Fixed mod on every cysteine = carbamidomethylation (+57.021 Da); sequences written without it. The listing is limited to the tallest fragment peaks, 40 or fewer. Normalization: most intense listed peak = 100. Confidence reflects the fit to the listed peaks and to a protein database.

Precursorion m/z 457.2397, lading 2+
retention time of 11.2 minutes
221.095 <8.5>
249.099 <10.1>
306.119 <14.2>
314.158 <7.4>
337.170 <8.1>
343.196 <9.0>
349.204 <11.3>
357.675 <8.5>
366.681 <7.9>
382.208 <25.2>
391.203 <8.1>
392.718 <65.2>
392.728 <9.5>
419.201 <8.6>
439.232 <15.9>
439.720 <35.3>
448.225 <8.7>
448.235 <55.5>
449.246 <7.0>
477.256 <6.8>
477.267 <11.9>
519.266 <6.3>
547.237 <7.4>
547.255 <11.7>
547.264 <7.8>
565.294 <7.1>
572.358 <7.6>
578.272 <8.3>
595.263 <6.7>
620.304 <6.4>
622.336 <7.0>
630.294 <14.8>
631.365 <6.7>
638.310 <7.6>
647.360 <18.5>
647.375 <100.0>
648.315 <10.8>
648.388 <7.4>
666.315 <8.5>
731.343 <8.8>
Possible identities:
- EHGLQTTK [almost certain]
Modified residues: none | Molecular formula: C38H64N12O14 | Monoisotopic mass: 912.4665 Da | Precursor mass error: -1.8 ppm | Intensity explained: 52% | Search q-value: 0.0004 | Taxon: Candidatus Lokiarchaeum | Observed mass: 912.465 Da
What each peak is: 249.10 b2-H2O; 306.12 b3-H2O; 343.20 internal-LQT; 349.20 y3; 392.72 y7 2+; 419.20 b4-H2O; 448.24 precursor-H2O 2+; 477.27 y4; 547.26 b5-H2O; 647.38 y6; 648.32 b6-H2O; 666.32 b6

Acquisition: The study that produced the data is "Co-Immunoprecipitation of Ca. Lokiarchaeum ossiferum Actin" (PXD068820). The biological source of the sample is Candidatus Lokiarchaeum ossiferum. Sample conditions: material: formaldehyde-crosslinked cell lysate; treatment: IgG beads (control); extract: immunoprecipitation, on-bead digest. Digestion of the proteins employed trypsin. Tandem mass spectra were obtained on timsTOF HT.